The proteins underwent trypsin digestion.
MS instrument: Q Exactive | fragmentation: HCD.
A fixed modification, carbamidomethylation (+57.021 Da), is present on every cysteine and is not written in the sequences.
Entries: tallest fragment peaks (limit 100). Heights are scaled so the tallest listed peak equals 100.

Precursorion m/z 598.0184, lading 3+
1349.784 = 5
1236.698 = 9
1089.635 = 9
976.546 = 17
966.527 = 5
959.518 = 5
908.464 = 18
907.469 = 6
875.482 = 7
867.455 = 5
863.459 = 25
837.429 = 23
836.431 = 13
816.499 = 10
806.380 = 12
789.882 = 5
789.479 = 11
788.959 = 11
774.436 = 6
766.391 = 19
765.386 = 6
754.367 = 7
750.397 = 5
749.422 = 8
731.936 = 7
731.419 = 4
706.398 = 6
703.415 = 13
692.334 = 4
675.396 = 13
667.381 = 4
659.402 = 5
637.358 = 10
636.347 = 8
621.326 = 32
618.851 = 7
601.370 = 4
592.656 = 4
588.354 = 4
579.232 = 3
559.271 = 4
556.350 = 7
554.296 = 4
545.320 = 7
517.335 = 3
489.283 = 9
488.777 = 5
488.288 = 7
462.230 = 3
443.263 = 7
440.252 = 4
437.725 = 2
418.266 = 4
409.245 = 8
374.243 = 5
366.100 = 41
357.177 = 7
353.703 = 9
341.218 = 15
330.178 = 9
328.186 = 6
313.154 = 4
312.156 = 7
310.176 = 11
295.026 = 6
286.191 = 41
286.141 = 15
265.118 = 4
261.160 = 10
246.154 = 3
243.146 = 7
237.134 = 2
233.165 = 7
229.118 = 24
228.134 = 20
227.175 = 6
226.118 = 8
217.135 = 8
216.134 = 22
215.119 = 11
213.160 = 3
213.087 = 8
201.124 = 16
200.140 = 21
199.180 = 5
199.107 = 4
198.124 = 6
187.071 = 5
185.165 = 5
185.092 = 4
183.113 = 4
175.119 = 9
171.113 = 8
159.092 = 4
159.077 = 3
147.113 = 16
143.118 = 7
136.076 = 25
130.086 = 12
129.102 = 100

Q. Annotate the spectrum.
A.
147.113	y1
310.176	y2
409.245	y3
621.326	y5
749.422	y6
863.459	y7
976.546	y8
488.777	y8²⁺
1089.635	y9
545.320	y9²⁺
1236.698	y10
618.851	y10²⁺
1349.784	y11
675.396	y11²⁺
731.936	y12²⁺
788.959	y13²⁺
216.134	b2
330.178	b3
443.263	b4
556.350	b5
703.415	b6
816.499	b7
129.102	y1-H2O
130.086	y1-NH3
959.518	y8-NH3
198.124	b2-H2O
199.107	b2-NH3
313.154	b3-NH3
312.156	int PDV
341.218	int NIL
374.243	int ILF
440.252	int KPDV
488.288	int NILF
136.076	immonium Y

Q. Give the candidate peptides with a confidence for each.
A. SKNILFIINKPDVYK
Estimated confidence: 99%
Looks chimeric with: ADVAAEFINSR, charge 2, m/z 596.80; its peaks: y1 175.119, b2 187.071, b3 286.141, b4 357.177, y5 636.347, y6 765.386, y7 836.431, y8 907.469